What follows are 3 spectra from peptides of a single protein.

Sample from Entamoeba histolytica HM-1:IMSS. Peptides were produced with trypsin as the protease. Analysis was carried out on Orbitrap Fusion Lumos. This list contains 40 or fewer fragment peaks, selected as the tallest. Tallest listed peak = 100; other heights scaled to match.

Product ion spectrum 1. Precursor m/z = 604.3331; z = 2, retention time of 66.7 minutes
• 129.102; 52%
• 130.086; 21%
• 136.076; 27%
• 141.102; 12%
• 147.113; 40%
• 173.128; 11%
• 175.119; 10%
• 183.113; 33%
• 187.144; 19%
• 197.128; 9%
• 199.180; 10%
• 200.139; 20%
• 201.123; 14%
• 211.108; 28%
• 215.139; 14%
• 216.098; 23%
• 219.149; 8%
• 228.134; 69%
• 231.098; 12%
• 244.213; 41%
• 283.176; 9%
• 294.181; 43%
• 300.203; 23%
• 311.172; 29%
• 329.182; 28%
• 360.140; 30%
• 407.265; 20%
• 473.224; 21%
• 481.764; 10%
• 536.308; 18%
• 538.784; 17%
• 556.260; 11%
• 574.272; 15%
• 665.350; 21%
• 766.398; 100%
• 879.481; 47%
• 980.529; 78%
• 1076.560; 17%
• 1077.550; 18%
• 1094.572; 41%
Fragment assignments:
- y1 +K, 147.113
- y2 +F, 294.181
- y3 +I, 407.265
- y4 +E, 536.308
- y5 +E, 665.350
- y6 +T, 766.398
- y7 +L, 879.481
- y8 +T, 980.529
- y9 +N, 1094.572
- b2 +IN, 228.134
- b3 +T, 329.182
- y1-H2O, 129.102
- y1-NH3, 130.086
- y8-H2O^2, 481.764
- y9-H2O, 1076.560
- y9-NH3, 1077.550
- y9-H2O^2, 538.784
- b2-NH3, 211.108
- b3-H2O, 311.172
- a2, 200.139
- internal-TL-CO, 187.144
- internal-TL-H2O, 197.128
- internal-TL, 215.139
- internal-NT, 216.098
- internal-TE, 231.098
- internal-TEE, 360.140
- internal-LTEE, 473.224
Top hit: INTLTEEIFK, 99%

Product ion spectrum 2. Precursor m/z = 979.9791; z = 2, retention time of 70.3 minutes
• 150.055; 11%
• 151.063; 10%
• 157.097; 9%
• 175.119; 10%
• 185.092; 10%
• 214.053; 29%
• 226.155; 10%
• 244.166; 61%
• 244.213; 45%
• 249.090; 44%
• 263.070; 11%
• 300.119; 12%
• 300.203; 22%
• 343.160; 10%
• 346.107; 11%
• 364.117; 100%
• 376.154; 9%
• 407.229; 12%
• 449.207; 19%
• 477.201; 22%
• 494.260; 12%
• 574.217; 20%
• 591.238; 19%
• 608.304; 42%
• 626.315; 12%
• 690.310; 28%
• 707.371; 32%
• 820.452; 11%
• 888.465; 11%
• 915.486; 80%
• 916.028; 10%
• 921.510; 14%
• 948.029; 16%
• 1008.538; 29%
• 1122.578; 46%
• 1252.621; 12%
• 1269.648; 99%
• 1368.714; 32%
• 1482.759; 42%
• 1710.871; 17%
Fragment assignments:
- y2 +PK, 244.166
- y3 +Y, 407.229
- y4 +S, 494.260
- y5 +N, 608.304
- y6 +V, 707.371
- y7 +I, 820.452
- y8 +T, 921.510
- y9 +S, 1008.538
- y10 +N, 1122.578
- y11 +F, 1269.648
- y12 +V, 1368.714
- y13 +N, 1482.759
- y15 +DL, 1710.871
- b2 +TM[Oxidation], 249.090
- b3 +D, 364.117
- b4 +L, 477.201
- b6 +NV, 690.310
- y2-H2O, 226.155
- y11-NH3, 1252.621
- b2-CH4SO, 185.092
- b3-CH4SO, 300.119
- b3-H2O, 346.107
- b5-NH3, 574.217
- b6-CH4SO, 626.315
- a4, 449.207
- internal-M[Oxidation]D, 263.070
- internal-DLN, 343.160
- internal-M[Oxidation]DL, 376.154
Top hit: TM[Oxidation]DLNVFNSTIVNSYPK, 99%

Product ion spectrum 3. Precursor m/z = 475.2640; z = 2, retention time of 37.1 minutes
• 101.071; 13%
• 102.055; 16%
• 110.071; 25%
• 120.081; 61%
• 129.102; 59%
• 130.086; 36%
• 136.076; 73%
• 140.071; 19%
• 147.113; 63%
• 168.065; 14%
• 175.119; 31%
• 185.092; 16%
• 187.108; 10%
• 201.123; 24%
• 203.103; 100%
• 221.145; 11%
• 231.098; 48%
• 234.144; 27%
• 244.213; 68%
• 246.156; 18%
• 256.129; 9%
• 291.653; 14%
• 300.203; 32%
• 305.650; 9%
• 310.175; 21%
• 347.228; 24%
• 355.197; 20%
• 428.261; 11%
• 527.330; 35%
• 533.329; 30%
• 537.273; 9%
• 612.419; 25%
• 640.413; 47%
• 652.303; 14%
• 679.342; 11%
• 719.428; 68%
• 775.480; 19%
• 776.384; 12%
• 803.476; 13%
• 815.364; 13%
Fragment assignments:
- y1 +K, 147.113
- y2 +S, 234.144
- y3 +L, 347.228
- y5 +SV, 533.329
- y7 +SV, 719.428
- b2 +TE, 231.098
- y1-H2O, 129.102
- y1-NH3, 130.086
- a2, 203.103
- immonium E, 102.055
Top hit: TESVSVLSK, 99%

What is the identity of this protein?
Ras GTPase-activating protein, putative (EHI_182780, C4LV59).

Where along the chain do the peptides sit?
TMDLNVFNSTIVNSYPK (235-251), INTLTEEIFK (371-380), TESVSVLSK (469-477).

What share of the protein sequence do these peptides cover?
6% (36 of 571 residues).